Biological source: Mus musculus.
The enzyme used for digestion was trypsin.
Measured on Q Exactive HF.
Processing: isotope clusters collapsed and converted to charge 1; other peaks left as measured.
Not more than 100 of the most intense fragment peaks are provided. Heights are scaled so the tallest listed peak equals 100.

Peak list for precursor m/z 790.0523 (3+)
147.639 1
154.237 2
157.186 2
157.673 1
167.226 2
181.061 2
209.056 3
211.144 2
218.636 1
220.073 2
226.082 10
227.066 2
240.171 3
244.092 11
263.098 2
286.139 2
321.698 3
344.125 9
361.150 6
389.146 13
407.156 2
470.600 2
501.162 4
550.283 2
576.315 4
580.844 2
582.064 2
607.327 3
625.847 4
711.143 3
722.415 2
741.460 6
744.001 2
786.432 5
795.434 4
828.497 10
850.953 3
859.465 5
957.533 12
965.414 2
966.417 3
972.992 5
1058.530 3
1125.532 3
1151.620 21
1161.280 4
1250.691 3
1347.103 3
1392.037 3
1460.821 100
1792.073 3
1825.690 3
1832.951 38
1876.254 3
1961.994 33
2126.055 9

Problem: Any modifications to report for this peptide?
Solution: No, there is none to report.

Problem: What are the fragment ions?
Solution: y7+ (741.460) | y8+ +S (828.497) | y9+ +E (957.533) | y11+ +GH (1151.620) | y11++ (576.315) | y12+ +V (1250.691) | y12++ (625.847) | y14+ +PL (1460.821) | y15++ +E (795.434) | y16++ +Q (859.465) | y17+ +D (1832.951) | y18+ +E (1961.994) | b2+ +EN (244.092) | b3+ +Y (407.156) | y15-H2O++ (786.432) | y16-NH3++ (850.953) | y18-NH3++ (972.992) | b2-H2O+ (226.082) | b2-NH3+ (227.066) | b3-H2O+ (389.146) | PL internal (211.144)

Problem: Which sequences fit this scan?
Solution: ENYEDQEPLVGHESPITLAAR
Reliability: 99%

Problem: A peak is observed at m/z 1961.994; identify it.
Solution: m/z 1961.994, ion y18+, the last 18 residues (EDQEPLVGHESPITLAAR), charge 1+.

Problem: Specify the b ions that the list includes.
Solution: b2 and b3.

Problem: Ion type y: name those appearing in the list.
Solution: y7, y8, y9, y11, y12, y14, y15, y16, y17 and y18.